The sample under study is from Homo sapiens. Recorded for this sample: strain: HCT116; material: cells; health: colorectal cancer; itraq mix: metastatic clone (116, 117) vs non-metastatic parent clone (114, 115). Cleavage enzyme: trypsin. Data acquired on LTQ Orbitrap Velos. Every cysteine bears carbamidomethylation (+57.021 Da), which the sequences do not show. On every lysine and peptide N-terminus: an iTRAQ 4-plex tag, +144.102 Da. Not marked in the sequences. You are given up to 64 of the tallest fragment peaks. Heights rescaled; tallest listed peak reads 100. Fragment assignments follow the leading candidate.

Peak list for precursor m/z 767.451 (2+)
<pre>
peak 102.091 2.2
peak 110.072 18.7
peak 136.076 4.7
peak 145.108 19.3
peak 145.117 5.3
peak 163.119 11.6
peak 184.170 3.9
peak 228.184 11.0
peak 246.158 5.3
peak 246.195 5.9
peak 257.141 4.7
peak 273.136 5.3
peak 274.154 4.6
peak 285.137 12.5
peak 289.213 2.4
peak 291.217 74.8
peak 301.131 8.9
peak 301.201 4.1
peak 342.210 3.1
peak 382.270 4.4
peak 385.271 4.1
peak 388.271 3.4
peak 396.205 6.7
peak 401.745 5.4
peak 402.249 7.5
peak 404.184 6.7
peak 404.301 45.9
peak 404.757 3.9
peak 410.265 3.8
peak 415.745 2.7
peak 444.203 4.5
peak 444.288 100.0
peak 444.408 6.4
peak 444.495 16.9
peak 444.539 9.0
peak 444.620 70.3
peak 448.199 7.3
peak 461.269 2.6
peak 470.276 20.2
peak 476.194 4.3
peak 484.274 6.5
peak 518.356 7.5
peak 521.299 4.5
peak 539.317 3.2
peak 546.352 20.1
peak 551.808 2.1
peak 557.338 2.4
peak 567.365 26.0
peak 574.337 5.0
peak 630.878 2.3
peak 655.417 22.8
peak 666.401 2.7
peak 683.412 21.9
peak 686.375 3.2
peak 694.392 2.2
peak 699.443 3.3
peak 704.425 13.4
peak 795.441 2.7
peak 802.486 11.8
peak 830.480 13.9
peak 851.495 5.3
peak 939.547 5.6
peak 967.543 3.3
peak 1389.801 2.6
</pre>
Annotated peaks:
imm H 110.072
imm Y 136.076
tag ion 145.108
a1 246.158
int. HF-CO 257.141
int. HY-CO 273.136
b1 274.154
int. HF 285.137
y1 291.217
int. HY 301.131
int. KH-CO 382.270
y2 404.301
int. KH 410.265
b4++ 415.745
int. FHY 448.199
b5++ 484.274
a2 518.356
b2 546.352
int. KHF 557.338
y3 567.365
y7++ 630.878
a3 655.417
b3 683.412
int. KHFH 694.392
y4 704.425
a4 802.486
b4 830.480
y5 851.495
a5 939.547
b5 967.543
Possible sequences:
1. EKHFHYLK [0.99]
Modifications: only the fixed ones
Molecular formula: C65[13C]9H112N17[15N]3O15
Monoisotopic mass: 1532.8829 Da
Explained intensity: 53%
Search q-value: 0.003
Observed mass: 1532.887 Da
Stretches of unproven order: none